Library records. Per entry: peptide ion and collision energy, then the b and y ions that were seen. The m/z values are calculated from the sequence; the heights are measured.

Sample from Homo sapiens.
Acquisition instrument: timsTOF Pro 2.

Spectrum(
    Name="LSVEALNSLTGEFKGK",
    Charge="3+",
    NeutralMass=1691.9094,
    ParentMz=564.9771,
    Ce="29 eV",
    peaks=[(300.1918,42,"b3"),(332.2292,43,"y3"),(383.7083,68,"y7²⁺"),(429.2344,32,"b4"),(483.7664,31,"y9²⁺"),(500.2715,35,"b5"),(540.7878,39,"y10²⁺"),(597.3299,34,"y11²⁺"),(608.3402,27,"y5"),(613.3555,15,"b6"),(632.8484,53,"y12²⁺"),(665.3617,67,"y6"),(697.3698,100,"y13²⁺"),(746.9039,43,"y14²⁺"),(766.4094,46,"y7"),(790.4199,67,"y15²⁺"),(814.4305,31,"b8"),(879.4935,18,"y8"),(927.5146,31,"b9"),(966.5255,38,"y9"),(1080.5684,44,"y10"),(1085.5837,9,"b11"),(1193.6525,10,"y11"),(1264.6896,21,"y12")]
)

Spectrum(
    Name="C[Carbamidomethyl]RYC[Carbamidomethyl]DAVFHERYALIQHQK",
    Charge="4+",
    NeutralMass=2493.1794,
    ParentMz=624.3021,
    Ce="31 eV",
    peaks=[(378.1336,96,"b5²⁺"),(540.2889,88,"y4"),(640.2330,52,"b4"),(643.3542,100,"y10²⁺"),(653.3729,34,"y5"),(711.8837,57,"y11²⁺"),(755.2599,75,"b5"),(766.4570,13,"y6"),(785.4178,88,"y12²⁺"),(826.2971,93,"b6"),(834.9521,74,"y13²⁺"),(925.3655,44,"b7"),(1041.9855,68,"b16²⁺"),(1072.4340,43,"b8")]
)

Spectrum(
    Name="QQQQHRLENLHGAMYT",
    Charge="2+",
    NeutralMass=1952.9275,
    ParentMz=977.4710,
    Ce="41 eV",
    peaks=[(679.2868,100,"y6"),(792.3709,43,"y7"),(806.4016,42,"b6"),(1148.5405,26,"y10"),(1412.7141,30,"b11")]
)

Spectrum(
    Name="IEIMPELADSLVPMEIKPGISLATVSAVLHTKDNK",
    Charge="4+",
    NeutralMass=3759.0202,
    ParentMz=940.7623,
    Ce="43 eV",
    peaks=[(243.1339,91,"b2"),(356.2180,51,"b3"),(487.2585,40,"b4"),(692.3832,41,"y13²⁺"),(742.3842,27,"y6"),(748.9252,35,"y14²⁺"),(792.4412,49,"y15²⁺"),(826.4379,80,"b7"),(855.4683,76,"y7"),(877.4940,57,"y17²⁺"),(897.4750,34,"b8"),(954.5367,34,"y8"),(955.5043,85,"b17²⁺"),(990.0678,50,"y19²⁺"),(1046.6099,59,"y20²⁺"),(1099.5339,35,"b10"),(1132.5995,72,"b21²⁺"),(1176.6514,54,"y22²⁺"),(1224.6600,72,"b23²⁺"),(1225.1777,47,"y23²⁺"),(1331.2540,100,"y25²⁺"),(1432.2836,15,"y27²⁺")]
)

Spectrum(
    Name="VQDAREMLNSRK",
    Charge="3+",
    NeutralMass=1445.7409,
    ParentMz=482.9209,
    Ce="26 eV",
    peaks=[(343.1612,15,"b3"),(374.7104,10,"y6²⁺"),(390.2459,20,"y3"),(472.2369,21,"b8²⁺"),(504.2889,8,"y4"),(517.2822,15,"y8²⁺"),(529.2584,26,"b9²⁺"),(552.8008,100,"y9²⁺"),(610.3142,47,"y10²⁺"),(617.3729,24,"y5"),(674.3435,31,"y11²⁺"),(699.3420,10,"b6"),(748.4134,11,"y6"),(830.3825,5,"b7"),(877.4560,13,"y7"),(943.4666,23,"b8")]
)

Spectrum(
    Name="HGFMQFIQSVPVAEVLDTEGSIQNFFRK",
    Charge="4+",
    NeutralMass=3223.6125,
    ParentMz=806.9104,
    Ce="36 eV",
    peaks=[(473.1966,35,"b4"),(601.2551,29,"b5"),(748.3235,76,"b6"),(861.4076,68,"b7"),(892.4636,62,"b16²⁺"),(927.4733,67,"y16²⁺"),(952.5363,53,"y7"),(1025.5338,56,"y18²⁺"),(1076.4982,29,"b9"),(1118.5841,100,"y20²⁺"),(1175.5667,66,"b10"),(1225.6324,30,"y10"),(1326.6801,14,"y11")]
)

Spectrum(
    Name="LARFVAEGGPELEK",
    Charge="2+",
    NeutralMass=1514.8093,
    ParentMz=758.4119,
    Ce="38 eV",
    peaks=[(276.1554,98,"y2"),(389.2395,77,"y3"),(587.3664,58,"b5"),(615.3348,68,"y5"),(658.4035,73,"b6"),(672.3563,86,"y6"),(729.3777,45,"y7"),(787.4461,59,"b7"),(844.4676,70,"b8"),(858.4203,100,"y8"),(901.4890,64,"b9"),(929.4575,19,"y9"),(1127.5844,61,"b11"),(1175.5942,49,"y11"),(1240.6685,50,"b12"),(1369.7111,38,"b13")]
)

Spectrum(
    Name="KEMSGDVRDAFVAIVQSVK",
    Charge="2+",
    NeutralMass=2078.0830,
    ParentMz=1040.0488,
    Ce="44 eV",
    peaks=[(560.3402,100,"y5"),(648.2657,84,"b6"),(673.4243,8,"y6"),(747.3342,92,"b7"),(903.4353,72,"b8"),(1176.6624,57,"y11"),(1431.8318,21,"y13")]
)

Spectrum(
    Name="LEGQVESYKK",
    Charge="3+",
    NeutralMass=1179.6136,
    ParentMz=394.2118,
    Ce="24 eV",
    peaks=[(275.2078,84,"y2"),(377.2107,100,"y6²⁺"),(438.2711,88,"y3"),(441.2400,31,"y7²⁺"),(469.7507,97,"y8²⁺"),(525.3031,77,"y4"),(534.2720,82,"y9²⁺"),(654.3457,71,"y5"),(753.4141,99,"y6")]
)

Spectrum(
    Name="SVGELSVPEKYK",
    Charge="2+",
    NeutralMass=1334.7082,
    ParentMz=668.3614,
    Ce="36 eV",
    peaks=[(244.1292,36,"b3"),(373.1718,100,"b4"),(664.3665,28,"y5"),(763.4349,22,"y6"),(850.4669,39,"y7"),(898.4517,22,"b9"),(963.5510,4,"y8"),(1092.5935,14,"y9"),(1149.6150,28,"y10"),(1189.6100,9,"b11")]
)

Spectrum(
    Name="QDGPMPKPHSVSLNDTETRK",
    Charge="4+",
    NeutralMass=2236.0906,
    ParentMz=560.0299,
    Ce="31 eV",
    peaks=[(301.1143,26,"b3"),(303.2139,34,"y2"),(317.6796,39,"y5²⁺"),(375.1931,46,"y6²⁺"),(398.1670,20,"b4"),(404.2616,32,"y3"),(529.2075,17,"b5"),(532.2725,48,"y9²⁺"),(533.3042,43,"y4"),(581.8068,46,"y10²⁺"),(587.7873,34,"b11²⁺"),(625.3228,57,"y11²⁺"),(631.3033,39,"b12²⁺"),(634.3519,39,"y5"),(687.8453,18,"b13²⁺"),(693.8522,45,"y12²⁺"),(742.3786,100,"y13²⁺"),(749.3788,64,"y6"),(802.3803,36,"b15²⁺"),(851.4080,19,"b8"),(854.9525,45,"y15²⁺"),(863.4218,71,"y7"),(917.4254,33,"b17²⁺"),(920.4727,42,"y16²⁺"),(976.5058,29,"y8"),(1063.5378,18,"y9"),(1374.6835,19,"b13")]
)

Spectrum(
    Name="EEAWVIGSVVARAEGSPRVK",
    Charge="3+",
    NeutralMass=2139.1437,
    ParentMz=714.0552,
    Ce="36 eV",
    peaks=[(259.0925,30,"b2"),(330.1296,32,"b3"),(500.2883,11,"y9²⁺"),(516.2089,12,"b4"),(535.8069,28,"y10²⁺"),(586.3671,28,"y5"),(615.2773,32,"b5"),(643.3886,26,"y6"),(678.3913,30,"y13²⁺"),(706.9020,54,"y14²⁺"),(728.3614,12,"b6"),(749.3884,24,"b14²⁺"),(763.4441,100,"y15²⁺"),(785.3828,12,"b7"),(812.9783,95,"y16²⁺"),(843.4683,13,"y8"),(906.0179,37,"y17²⁺"),(941.5365,43,"y18²⁺"),(971.4833,15,"b9"),(1070.5516,15,"b10")]
)